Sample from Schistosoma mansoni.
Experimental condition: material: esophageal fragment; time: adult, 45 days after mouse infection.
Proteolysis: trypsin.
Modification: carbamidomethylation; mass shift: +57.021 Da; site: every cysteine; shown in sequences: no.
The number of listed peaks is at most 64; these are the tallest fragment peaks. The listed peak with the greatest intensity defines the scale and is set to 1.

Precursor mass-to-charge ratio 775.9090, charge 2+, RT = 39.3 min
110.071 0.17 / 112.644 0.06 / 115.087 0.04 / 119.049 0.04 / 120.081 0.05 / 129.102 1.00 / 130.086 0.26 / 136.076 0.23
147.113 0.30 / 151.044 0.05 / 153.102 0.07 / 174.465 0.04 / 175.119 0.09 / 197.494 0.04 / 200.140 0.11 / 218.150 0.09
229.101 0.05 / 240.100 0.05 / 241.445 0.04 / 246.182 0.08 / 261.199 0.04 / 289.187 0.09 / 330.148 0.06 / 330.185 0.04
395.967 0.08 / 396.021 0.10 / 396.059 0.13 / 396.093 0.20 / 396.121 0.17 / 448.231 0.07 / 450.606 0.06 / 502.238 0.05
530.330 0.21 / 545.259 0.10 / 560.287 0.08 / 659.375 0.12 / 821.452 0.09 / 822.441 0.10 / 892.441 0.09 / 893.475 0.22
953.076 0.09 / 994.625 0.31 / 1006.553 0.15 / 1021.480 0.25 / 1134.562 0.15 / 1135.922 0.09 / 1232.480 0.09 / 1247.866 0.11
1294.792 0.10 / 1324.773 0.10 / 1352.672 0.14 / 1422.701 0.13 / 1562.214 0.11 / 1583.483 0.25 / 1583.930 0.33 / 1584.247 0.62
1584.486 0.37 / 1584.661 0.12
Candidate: KAESELAYELQAAK - 0.99
Chemical formula: C68H111N17O24 | Mass error: +3.0 ppm | Bond coverage: 11 of 13 | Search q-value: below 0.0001 | Protein match: Putative flotillin-1 (A0A3Q0KCQ0) | Protein positions: 234-247 | Precursor neutral mass: 1549.803 Da
Ions assigned: 129.102: y1-H2O, 147.113: y1, 130.086: y1-NH3, 1021.480: b9, 136.076: imm. Y, 893.475: y8, 530.330: y5, 1134.562: b10, 1006.553: y9, 1422.701: y13, 659.375: y6, 200.140: b2, 545.259: b5, 822.441: y7, 218.150: y2, 289.187: y3, 892.441: b8, 502.238: b9-H2O^2